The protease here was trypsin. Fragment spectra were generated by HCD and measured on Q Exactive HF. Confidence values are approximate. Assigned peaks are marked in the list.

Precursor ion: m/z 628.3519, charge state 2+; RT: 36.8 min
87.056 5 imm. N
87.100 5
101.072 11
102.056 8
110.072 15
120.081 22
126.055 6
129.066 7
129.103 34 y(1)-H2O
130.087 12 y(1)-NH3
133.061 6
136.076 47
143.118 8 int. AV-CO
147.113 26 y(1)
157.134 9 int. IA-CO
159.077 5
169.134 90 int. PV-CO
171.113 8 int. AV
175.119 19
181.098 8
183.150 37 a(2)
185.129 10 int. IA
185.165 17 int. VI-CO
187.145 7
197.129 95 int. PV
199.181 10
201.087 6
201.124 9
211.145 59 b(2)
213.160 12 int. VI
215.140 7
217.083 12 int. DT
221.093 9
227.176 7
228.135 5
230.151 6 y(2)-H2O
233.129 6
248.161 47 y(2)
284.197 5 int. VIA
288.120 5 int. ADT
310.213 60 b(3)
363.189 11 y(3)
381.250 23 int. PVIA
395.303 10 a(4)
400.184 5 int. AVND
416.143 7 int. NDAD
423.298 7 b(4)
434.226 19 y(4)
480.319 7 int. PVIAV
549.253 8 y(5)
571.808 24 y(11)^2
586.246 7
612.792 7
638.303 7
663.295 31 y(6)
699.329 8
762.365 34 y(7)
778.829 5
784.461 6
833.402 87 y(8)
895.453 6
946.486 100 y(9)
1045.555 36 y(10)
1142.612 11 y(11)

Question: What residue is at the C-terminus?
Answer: Lysine (K).

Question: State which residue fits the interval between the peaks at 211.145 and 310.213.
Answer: The gap equals 99.068 and corresponds to valine (V), which has a residue mass of 99.068.

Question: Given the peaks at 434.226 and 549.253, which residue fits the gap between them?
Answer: The match is aspartate (D): gap 115.027, residue mass 115.027.

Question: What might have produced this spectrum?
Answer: {"IPVIAVNDADTK": "confident, 99%"}

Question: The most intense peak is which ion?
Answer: Peak at m/z 946.486, assigned y(9): the last 9 residues (IAVNDADTK), charge 1+.